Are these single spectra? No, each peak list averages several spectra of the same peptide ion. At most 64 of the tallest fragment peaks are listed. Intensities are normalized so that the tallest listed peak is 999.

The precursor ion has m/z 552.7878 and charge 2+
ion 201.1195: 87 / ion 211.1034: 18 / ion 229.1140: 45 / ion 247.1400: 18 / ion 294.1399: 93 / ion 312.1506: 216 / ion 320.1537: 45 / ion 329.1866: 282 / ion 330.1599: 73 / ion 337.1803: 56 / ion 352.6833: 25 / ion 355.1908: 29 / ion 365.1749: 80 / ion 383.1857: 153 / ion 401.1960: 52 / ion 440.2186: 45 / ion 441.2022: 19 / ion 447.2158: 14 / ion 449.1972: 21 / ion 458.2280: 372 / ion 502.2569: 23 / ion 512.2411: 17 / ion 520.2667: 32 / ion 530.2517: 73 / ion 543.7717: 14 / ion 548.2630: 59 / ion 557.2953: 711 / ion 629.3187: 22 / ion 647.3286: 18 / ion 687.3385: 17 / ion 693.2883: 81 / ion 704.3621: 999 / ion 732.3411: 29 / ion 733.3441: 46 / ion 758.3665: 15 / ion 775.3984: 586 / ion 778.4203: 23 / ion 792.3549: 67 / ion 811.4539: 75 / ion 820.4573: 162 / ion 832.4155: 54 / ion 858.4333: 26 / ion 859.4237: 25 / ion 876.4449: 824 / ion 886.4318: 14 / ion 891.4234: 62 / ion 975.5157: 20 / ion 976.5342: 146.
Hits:
#1 EVTAFVEPGR (0.99)
Mods: none | Formula: C49H77N13O16 | Intensity explained: 82% | Residues whose order the peaks leave open: P8-R10
Matched peaks: a(2) 201.1195 | b(2)-18 211.1034 | b(2) 229.1140 | int. FV 247.1400 | b(3)-18 312.1506 | int. TAF 320.1537 | y(3) 329.1866 | b(3) 330.1599 | y(6)(2+) 352.6833 | b(4)-18 383.1857 | b(4) 401.1960 | y(4)-18 440.2186 | y(4)-17 441.2022 | int. AFVE 447.2158 | y(4) 458.2280 | a(5) 520.2667 | b(5)-18 530.2517 | parent-18(2+) 543.7717 | b(5) 548.2630 | y(5) 557.2953 | b(6)-18 629.3187 | b(6) 647.3286 | y(6)-17 687.3385 | y(6) 704.3621 | b(7)-18 758.3665 | y(7) 775.3984 | y(8)-18 858.4333 | y(8)-17 859.4237 | y(8) 876.4449 | y(9) 975.5157

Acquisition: The specimen is from Zea mays. MS/MS fragmentation: CID.